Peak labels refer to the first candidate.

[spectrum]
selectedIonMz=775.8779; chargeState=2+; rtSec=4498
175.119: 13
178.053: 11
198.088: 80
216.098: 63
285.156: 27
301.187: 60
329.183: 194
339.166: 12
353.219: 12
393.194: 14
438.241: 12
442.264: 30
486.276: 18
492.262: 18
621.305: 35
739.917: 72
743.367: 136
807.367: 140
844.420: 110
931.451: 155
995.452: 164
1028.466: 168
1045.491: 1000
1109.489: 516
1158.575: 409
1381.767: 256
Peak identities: 1045.491 [y10-CH4SO], 1109.489 [y10], 1158.575 [b11], 329.183 [b3], 995.452 [y9], 931.451 [y9-CH4SO], 807.367 [y7], 743.367 [y7-CH4SO], 844.420 [y8-CH4SO], 198.088 [b2-H2O], 216.098 [b2], 301.187 [a3], 621.305 [y5], 442.264 [b4], 492.262 [y4], 393.194 [y3], 175.119 [y1]
Top candidate: [+43.0058]-TALINSTGEEVAM[+15.9949]R
How sure: 85%
Alternatives: none of these (15%)
Elemental formula: C62H107N19O25S
Explained intensity: 84%
Cleavages seen: 9 of 13
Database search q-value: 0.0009
From protein: Prelamin-A/C (LMNA, P02545)
Residues: 528-541
Protein's organism: Homo sapiens
Residues the ladder does not order: T1-A2, S6-T7, G8-E9, A12-M13

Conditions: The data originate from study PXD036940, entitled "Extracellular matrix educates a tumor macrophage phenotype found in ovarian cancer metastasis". The analysed material came from Homo sapiens. Recorded for this sample: clinical group: ovarian cancer metastasis; extract: ECM enrichment, urea solubilization, trypsin digest. Cleavage enzyme: trypsin. Spectra from Q Exactive.